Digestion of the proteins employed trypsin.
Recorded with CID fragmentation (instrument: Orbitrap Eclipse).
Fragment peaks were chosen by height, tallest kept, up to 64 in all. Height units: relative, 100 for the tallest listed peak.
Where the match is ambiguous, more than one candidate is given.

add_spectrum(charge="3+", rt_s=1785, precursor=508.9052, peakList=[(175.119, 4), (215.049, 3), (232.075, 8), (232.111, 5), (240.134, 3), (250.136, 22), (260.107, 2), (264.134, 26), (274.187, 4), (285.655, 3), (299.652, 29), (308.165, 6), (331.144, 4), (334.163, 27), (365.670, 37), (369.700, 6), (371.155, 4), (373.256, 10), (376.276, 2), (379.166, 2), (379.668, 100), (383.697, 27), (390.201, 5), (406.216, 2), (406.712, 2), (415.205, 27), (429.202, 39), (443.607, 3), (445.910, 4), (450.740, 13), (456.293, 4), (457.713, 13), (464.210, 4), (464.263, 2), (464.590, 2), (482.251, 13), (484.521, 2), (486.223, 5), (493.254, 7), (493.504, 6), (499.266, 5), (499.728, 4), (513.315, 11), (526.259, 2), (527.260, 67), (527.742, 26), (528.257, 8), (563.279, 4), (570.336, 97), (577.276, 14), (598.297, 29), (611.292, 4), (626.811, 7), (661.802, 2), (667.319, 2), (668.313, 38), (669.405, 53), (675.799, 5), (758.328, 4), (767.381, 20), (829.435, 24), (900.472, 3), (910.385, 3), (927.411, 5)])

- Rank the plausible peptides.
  {"[TMT6plex]-C[Carbamidomethyl]HAC[Carbamidomethyl]VGGT[Phospho]VVR": "very high"}

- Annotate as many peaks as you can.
  * 175.119 = y1
* 274.187 = y2
* 373.256 = y3
* 611.292 = y5
* 668.313 = y6
* 767.381 = y7
* 927.411 = y8
* 464.210 = y8++
* 499.728 = y9++
* 390.201 = b1
* 527.260 = b2
* 264.134 = b2++
* 598.297 = b3
* 299.652 = b3++
* 758.328 = b4
* 379.668 = b4++
* 429.202 = b5++
* 457.713 = b6++
* 486.223 = b7++
* 675.799 = b10++
* 456.293 = y4-H3PO4
* 513.315 = y5-H3PO4
* 570.336 = y6-H3PO4
* 669.405 = y7-H3PO4
* 829.435 = y8-H3PO4
* 910.385 = y8-NH3
* 900.472 = y9-H3PO4
* 450.740 = y9-H3PO4++
* 527.742 = b8-H3PO4++
* 577.276 = b9-H3PO4++
* 626.811 = b10-H3PO4++
* 499.266 = a2
* 232.075 = int. AC[Carbamidomethyl]
* 232.111 = int. C[Carbamidomethyl]V-CO
* 260.107 = int. C[Carbamidomethyl]V
* 331.144 = int. AC[Carbamidomethyl]V

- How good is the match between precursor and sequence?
  Referenced to the computed m/z of 508.9053, the error is -0.2 ppm.

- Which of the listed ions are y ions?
  y1, y2, y3, y5, y6, y7, y8 and y9.

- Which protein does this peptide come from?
  RNA helicase (PF3D7_1468700, Q8IKF0), residues 122 to 132.

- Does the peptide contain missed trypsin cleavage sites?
  The peptide contains none.